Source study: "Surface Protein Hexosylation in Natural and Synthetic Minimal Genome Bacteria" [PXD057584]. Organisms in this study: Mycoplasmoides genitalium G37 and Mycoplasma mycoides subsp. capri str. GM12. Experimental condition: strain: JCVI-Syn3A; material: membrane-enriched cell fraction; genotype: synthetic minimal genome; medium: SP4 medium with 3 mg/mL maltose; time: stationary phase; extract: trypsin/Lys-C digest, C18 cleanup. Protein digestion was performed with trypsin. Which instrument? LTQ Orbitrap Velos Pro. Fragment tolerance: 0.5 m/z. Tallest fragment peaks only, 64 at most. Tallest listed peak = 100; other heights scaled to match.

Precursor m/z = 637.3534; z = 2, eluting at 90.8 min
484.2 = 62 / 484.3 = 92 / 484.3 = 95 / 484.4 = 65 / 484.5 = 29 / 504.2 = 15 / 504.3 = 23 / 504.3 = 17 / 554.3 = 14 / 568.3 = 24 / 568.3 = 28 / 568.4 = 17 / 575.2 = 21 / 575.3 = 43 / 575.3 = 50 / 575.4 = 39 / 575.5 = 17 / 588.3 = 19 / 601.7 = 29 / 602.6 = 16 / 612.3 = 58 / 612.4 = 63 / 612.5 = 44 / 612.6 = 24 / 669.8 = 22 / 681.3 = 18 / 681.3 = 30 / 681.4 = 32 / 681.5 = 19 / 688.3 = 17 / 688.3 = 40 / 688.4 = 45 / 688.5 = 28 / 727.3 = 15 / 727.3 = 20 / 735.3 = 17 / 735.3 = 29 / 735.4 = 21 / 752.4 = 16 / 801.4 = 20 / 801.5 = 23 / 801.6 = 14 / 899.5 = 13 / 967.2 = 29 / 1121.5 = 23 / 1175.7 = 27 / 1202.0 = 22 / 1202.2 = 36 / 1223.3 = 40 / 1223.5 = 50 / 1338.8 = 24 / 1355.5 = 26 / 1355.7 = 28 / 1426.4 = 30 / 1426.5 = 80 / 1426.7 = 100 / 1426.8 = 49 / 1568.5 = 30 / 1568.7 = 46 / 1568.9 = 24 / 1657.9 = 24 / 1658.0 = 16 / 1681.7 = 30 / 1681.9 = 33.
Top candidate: ETLELLAESLR, probable, 90%
Mods: none
Matched intensity: 11%
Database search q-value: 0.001
Source protein: ATP-dependent zinc metalloprotease FtsH (ftsH, A0AAE2EIY8)
Cleavage: one end was not made by the enzyme
Peaks accounted for:
| m/z | ion |
|---|---|
| 504.3 | y4 |
| 575.3 | y5 |
| 688.4 | y6 |
| 801.5 | y7 |
| 899.5 | b8 |
| 568.3 | b5-18 |
| 681.4 | b6-18 |
| 752.4 | b7-18 |